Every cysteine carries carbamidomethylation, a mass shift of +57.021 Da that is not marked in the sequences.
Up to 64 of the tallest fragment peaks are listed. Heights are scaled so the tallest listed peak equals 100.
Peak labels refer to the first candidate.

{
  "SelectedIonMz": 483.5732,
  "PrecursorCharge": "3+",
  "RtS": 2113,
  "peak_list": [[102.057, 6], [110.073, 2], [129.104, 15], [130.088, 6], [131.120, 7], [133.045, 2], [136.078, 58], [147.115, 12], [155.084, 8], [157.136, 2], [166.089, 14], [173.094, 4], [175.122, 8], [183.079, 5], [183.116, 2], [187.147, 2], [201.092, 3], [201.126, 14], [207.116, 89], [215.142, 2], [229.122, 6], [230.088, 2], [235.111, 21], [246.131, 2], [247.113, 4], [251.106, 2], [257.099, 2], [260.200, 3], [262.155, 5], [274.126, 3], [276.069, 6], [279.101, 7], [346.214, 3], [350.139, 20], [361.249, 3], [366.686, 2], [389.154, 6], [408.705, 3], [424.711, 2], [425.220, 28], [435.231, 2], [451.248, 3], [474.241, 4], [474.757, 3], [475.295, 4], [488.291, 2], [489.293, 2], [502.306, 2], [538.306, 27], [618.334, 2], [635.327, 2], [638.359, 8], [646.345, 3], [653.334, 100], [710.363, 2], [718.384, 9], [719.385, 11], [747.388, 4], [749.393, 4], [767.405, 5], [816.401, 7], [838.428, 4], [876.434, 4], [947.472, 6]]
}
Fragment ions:
147.12 → y1 +K
346.21 → y4 +GAA
646.35 → y6 +YH
747.39 → y7 +T
876.43 → y8 +E
947.47 → y9 +A
474.24 → y9++
274.13 → b2 +LC
389.15 → b3 +D
129.10 → y1-H2O
130.09 → y1-NH3
201.13 → y2-NH3
246.13 → a2
102.06 → imm. E
110.07 → imm. H
133.05 → imm. C(cam)
136.08 → imm. Y
Proposed sequence: LCDLAETYHGAAK, very strong, 99%
Mass error: +14.6 ppm
Share of listed intensity explained: 24%
Cleavages seen: 8 of 12
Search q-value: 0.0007
Precursor neutral mass: 1447.698 Da
Residues the ladder does not order: L1-C2, Y8-H9, G10-A12

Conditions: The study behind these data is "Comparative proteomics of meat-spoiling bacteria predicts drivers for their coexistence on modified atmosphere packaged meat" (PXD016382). Protease used: trypsin. Mass spectrometer: Q Exactive HF-X. Fragmentation method: HCD.